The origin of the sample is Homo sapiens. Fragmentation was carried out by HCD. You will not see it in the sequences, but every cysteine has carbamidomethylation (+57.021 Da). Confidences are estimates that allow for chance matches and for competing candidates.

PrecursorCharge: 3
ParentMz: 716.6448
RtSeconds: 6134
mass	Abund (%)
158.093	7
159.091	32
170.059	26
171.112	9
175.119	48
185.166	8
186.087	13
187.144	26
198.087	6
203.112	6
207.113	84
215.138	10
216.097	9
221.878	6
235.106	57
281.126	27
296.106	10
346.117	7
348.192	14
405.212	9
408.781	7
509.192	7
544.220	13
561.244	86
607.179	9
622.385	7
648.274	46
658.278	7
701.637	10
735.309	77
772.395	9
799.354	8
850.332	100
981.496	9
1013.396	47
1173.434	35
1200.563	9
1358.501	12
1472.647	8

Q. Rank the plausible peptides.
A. SFLGSQGIGQCYDSSPCER
Estimated confidence: very strong, 99%

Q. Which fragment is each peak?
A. y1-NH3 158.093, int LG 171.112, y1 175.119, int QG 186.087, int SQ-H2O 198.087, a2 207.113, int SQ 216.097, b2 235.106, y4 2+ 281.126, int GQC 346.117, b3 348.192, b4 405.212, y4-NH3 544.220, y4 561.244, y5 648.274, y6 735.309, b8-H2O 772.395, y7 850.332, y8 1013.396, y9 1173.434, y11 1358.501

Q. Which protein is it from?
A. Basement membrane-specific heparan sulfate proteoglycan core protein (HSPG2, P98160), residues 4092 to 4110.

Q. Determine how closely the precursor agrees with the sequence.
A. The theoretical value, m/z 716.6422, yields a relative error of +3.6 ppm.

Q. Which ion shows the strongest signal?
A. At m/z 850.332 the ion is y7, which denotes the last 7 residues (DSSPCER), charge 1+.